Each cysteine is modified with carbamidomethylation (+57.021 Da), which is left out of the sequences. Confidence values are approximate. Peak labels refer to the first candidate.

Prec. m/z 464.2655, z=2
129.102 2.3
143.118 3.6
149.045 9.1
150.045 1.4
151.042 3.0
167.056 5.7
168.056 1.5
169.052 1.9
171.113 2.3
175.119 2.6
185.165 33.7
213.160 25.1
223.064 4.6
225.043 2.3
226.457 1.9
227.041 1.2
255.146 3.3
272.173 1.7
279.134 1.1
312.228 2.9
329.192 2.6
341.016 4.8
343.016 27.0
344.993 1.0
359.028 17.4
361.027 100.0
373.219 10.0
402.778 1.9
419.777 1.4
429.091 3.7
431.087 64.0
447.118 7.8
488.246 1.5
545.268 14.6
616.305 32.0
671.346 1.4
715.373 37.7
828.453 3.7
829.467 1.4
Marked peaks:
175.119 → y_1
272.173 → y_2
373.219 → y_3
488.246 → y_4
545.268 → y_5
616.305 → y_6
715.373 → y_7
828.453 → y_8
213.160 → b_2
312.228 → b_3
255.146 → y_2-NH3
185.165 → a_2
Candidates:
1. VLVAGDTPR	99%
Modifications: none; Mass error: -2.2 ppm; Stretches of unproven order: none

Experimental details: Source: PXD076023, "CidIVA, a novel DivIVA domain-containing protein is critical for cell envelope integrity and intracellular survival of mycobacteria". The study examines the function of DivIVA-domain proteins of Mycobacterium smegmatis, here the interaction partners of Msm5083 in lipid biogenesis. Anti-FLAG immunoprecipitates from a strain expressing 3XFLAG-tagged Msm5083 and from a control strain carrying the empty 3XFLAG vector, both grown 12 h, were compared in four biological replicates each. Sample conditions: organism: Mycobacterium smegmatis; material: cell lysate immunoprecipitate; treatment: anti-FLAG pull-down; time: 12 h growth. Proteins were subjected to digestion with trypsin. Mass spectrometer orbitrap, fragmentation HCD.